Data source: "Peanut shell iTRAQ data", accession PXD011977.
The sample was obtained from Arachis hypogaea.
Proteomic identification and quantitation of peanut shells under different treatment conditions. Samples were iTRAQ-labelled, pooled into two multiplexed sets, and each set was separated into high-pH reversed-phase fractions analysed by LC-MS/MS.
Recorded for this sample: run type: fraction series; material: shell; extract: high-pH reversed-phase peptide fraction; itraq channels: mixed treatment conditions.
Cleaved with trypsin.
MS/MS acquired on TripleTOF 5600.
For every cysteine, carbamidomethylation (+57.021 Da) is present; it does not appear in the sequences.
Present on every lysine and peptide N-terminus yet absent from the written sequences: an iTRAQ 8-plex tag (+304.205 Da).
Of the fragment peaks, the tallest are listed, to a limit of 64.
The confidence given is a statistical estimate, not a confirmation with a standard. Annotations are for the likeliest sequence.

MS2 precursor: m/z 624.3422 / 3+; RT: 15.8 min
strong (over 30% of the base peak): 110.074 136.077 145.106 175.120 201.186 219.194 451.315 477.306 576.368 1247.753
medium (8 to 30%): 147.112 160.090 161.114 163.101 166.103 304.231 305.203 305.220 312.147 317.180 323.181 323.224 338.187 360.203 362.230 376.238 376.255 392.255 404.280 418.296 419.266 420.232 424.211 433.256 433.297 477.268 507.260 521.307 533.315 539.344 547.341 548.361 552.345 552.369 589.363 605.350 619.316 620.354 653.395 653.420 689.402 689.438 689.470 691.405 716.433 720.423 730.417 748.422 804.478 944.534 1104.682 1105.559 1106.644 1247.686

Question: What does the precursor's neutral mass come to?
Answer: Using (m/z − 1.00728) × 3, the mass is 1870.005 Da.

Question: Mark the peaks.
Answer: 451.315 is y1, 552.369 is y2, 653.420 is y3, 748.422 is y11(2+), 376.255 is b1, 477.306 is b2, 576.368 is b3, 689.438 is b4, 804.478 is b5, 1105.559 is b8, 548.361 is a3

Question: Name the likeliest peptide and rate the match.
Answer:
  ATVIDGDELTTK, 99%

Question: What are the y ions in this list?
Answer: y1, y2, y3 and y11.